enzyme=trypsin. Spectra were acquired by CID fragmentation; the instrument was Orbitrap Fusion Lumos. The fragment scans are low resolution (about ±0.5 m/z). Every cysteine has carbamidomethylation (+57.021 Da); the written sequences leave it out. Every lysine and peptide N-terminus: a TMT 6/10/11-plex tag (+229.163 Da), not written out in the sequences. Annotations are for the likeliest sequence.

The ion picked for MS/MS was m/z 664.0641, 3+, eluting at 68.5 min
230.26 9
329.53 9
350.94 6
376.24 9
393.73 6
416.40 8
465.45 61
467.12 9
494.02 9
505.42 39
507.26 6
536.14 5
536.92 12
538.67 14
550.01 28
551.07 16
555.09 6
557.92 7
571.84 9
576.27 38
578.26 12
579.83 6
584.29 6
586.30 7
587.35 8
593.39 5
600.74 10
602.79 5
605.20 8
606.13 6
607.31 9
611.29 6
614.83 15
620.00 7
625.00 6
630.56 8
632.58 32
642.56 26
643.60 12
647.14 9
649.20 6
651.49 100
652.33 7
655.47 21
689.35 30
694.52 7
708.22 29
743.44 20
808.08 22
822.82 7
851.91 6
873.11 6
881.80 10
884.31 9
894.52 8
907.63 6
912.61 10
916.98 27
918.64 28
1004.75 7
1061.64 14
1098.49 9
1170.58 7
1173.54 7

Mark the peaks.
y1	376.24
y2	505.42
y3	576.27
y4	689.35
y7	1004.75
y8	1061.64
b1	587.35
b4(2+)	465.45
b8(2+)	651.49
b9(2+)	708.22
b10(2+)	743.44
b11(2+)	808.08
y9-H2O(2+)	579.83
b4-NH3	912.61
b8-H2O(2+)	642.56
b5(2+) or y7-H2O(2+)	494.02

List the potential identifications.
KVQDGLSDIAEK
P(correct): 0.99